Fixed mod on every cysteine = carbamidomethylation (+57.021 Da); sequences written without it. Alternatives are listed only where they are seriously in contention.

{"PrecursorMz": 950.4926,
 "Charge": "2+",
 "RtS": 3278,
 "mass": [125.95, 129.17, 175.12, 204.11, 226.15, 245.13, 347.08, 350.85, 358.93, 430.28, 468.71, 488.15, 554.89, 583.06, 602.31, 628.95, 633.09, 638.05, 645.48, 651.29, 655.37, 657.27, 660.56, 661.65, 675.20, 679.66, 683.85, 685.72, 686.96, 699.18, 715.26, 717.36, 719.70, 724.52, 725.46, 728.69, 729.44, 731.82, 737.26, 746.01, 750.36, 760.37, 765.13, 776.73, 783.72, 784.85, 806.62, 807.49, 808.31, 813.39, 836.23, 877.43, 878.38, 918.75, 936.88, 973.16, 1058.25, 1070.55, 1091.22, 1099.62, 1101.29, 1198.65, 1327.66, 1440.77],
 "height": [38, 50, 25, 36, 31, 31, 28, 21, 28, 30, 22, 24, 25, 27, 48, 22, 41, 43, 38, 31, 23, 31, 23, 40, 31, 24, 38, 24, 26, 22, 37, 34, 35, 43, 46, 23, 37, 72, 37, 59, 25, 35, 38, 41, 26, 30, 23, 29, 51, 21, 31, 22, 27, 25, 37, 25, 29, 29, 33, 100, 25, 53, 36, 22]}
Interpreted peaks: 129.17 (b2+), 175.12 (y1+), 430.28 (y4+), 602.31 (y6+), 655.37 (y12-H2O++), 715.26 (y7+), 877.43 (y16-H2O++), 1099.62 (y10+), 1198.65 (y11+), 1327.66 (y12+), 1440.77 (y13+)
Possible identities:
1. GAETTLEVQQQLGDGVVR [confident, 99%]
Modified residues: none
Elemental formula: C79H134N24O30
Theoretical neutral mass: 1898.9698 Da
Error: +0.5 ppm
Explained intensity: 21%
Cleavages seen: 9 of 17
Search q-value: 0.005
Precursor neutral mass: 1898.971 Da
Peptide ends: one end was not made by the enzyme
Residues the ladder does not order: G1-A2, E3-T5, G13-D14, G15-V17

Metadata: Protein cleavage by trypsin. The mass spectrometer used was Orbitrap Fusion, with HCD as the fragmentation method. Fragments were measured at unit resolution, so match them within 0.5 m/z.